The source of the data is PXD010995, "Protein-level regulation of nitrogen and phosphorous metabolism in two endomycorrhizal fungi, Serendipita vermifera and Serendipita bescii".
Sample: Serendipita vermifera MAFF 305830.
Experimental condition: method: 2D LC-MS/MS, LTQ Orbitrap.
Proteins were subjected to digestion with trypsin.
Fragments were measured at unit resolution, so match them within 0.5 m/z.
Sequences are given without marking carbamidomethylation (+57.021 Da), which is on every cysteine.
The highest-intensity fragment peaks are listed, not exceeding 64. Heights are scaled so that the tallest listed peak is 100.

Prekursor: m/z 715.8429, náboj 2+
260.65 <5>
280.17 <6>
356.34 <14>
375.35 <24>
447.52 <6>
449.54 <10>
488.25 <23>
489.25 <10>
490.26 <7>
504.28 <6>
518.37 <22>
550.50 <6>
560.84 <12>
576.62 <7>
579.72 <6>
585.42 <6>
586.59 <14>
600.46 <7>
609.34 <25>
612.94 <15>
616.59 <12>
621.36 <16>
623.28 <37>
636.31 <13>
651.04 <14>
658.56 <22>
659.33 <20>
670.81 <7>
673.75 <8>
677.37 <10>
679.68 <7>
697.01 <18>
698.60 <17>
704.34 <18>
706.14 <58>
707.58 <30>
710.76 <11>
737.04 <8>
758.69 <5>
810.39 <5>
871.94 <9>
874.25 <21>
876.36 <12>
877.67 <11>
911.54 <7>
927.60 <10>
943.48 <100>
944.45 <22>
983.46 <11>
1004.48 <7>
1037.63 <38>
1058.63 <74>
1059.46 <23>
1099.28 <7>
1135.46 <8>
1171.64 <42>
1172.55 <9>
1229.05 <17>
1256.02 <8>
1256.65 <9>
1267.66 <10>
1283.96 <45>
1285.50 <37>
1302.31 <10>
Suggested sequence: ANADYGITDDLLK plus a sodium ion in place of a proton (+21.982 Da), site not determined
Match probability: 0.90
Other candidates: none close
Organism: Serendipita vermifera; Observed mass: 1429.671 Da
Fragment assignments:
mz,ion
356.34,y3-NH3
488.25,y4
489.25,y4 M+1
585.42,y5-H2O
623.28,y11^2
704.34,y6
810.39,b8-H2O
943.48,b9
944.45,b9 M+1
1037.63,y9
1058.63,b10
1059.46,b10 M+1
1171.64,b11
1172.55,b11 M+1
1256.65,a12
1267.66,b12-NH3